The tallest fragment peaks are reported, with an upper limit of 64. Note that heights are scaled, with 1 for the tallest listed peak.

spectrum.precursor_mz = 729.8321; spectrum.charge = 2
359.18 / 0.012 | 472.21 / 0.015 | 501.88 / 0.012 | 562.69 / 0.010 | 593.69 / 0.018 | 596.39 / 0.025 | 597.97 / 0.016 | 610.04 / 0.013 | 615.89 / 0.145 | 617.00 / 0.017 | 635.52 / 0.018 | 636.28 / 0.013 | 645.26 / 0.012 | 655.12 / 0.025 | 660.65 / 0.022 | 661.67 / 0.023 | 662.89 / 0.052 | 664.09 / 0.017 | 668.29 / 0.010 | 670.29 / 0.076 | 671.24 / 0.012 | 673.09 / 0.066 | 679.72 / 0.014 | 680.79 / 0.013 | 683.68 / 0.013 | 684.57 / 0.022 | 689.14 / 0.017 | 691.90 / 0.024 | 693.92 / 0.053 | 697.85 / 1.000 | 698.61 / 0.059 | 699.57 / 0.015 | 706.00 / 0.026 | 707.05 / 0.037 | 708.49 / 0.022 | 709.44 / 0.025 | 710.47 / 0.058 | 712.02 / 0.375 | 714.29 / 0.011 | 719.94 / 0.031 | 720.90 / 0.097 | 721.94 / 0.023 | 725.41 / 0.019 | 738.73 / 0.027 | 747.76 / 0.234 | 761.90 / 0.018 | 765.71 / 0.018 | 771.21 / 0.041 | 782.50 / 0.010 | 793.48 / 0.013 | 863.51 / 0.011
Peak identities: no assignments
Ranking: no peptide assigned

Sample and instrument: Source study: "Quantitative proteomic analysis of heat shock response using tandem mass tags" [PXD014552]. Taxonomy: Saccharomyces cerevisiae. Recorded for this sample: run type: fraction series; method: TMT 2-plex, multinotch SPS-MS3, Orbitrap Fusion; fraction: super-fraction 2. Fragment masses are of low resolution, good to about 0.5 m/z.